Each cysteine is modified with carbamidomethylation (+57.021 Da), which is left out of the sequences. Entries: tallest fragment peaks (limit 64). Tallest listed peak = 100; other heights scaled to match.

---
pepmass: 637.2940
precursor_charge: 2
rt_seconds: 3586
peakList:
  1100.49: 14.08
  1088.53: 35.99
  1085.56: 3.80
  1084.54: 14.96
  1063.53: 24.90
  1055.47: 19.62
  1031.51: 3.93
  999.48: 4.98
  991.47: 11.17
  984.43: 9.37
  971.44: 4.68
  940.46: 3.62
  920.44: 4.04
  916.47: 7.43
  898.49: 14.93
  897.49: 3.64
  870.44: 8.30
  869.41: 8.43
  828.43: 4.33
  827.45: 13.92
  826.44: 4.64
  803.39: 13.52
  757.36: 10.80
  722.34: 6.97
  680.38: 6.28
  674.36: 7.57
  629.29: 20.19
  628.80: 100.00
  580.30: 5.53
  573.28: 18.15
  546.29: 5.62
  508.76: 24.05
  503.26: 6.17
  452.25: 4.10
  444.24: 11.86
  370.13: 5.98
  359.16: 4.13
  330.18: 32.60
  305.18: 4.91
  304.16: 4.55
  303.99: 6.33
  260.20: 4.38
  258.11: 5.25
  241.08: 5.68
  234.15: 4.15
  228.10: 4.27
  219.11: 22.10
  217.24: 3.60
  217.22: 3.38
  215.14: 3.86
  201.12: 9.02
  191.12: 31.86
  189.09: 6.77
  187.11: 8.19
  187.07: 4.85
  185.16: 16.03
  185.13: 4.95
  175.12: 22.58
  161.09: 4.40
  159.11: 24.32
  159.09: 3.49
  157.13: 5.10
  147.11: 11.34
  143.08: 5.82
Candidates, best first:
  AFADFM(ox)EGEIK (prob. 0.99)
Modifications: oxidation on M6; Error: +3.0 ppm; Backbone bonds with an ion: 6 of 10; Protein match: phosphoinositide 5-phosphatase (OCRL, A0AAA9U0Y4); Protein positions: 462-472; Neutral mass: 1272.573 Da
Assigned peaks: 147.11 y1; 191.12 a2; 219.11 b2; 260.20 y2; 722.34 y6; 869.41 y7; 984.43 y8; 991.47 y9-64; 1055.47 y9
Looks chimeric with: SVGDIEQELER, charge 2, m/z 637.82; its peaks: 175.12 y1; 187.11 b2; 304.16 y2; 359.16 b4; 803.39 y6; 916.47 y7; 1088.53 y9

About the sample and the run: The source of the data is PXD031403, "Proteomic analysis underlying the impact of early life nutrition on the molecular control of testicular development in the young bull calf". Sample from Bos taurus. Sample conditions: material: testes parenchyma. Proteins were digested with trypsin. Recorded with HCD fragmentation (instrument: Q Exactive).